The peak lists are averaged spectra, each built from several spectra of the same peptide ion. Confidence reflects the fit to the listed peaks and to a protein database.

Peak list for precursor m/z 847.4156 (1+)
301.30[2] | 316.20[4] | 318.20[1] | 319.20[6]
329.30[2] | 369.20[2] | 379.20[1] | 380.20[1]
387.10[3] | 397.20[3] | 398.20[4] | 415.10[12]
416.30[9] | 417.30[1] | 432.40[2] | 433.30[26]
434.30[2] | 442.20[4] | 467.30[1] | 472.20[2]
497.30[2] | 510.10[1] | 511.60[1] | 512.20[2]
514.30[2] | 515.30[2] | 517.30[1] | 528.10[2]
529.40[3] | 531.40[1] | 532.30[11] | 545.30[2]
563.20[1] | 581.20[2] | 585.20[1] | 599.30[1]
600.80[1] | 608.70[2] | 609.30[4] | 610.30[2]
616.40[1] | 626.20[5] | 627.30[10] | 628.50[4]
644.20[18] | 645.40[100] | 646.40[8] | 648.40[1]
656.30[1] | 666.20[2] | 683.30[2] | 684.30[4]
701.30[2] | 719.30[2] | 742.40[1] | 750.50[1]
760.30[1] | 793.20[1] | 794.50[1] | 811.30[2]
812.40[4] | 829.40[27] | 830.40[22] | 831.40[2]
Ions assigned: 433.30 y4; 532.30 y5; 645.40 y6; 644.20 b6; 397.20 b4-H2O; 683.30 b7-H2O; 415.10 y4-H2O or b4; 627.30 y6-H2O or b6-NH3; 829.40 parent-H2O; 434.30 y4 M+1; 646.40 y6 M+1
Candidates: {"SDLVNDGK": "99%"}
Chemical formula: C34H58N10O15 | Bond coverage: 4 of 7 | Protein match: Protein YdgA (ydgA, P77804) | Residues: 263-270 | Protein's organism: Escherichia coli | Order taken from the database: S1-D2, N5-D6, G7-K8

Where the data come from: Species of origin: Escherichia coli. For these spectra the fragmentation method was CID. Fragments were measured at unit resolution, so match them within 0.5 m/z.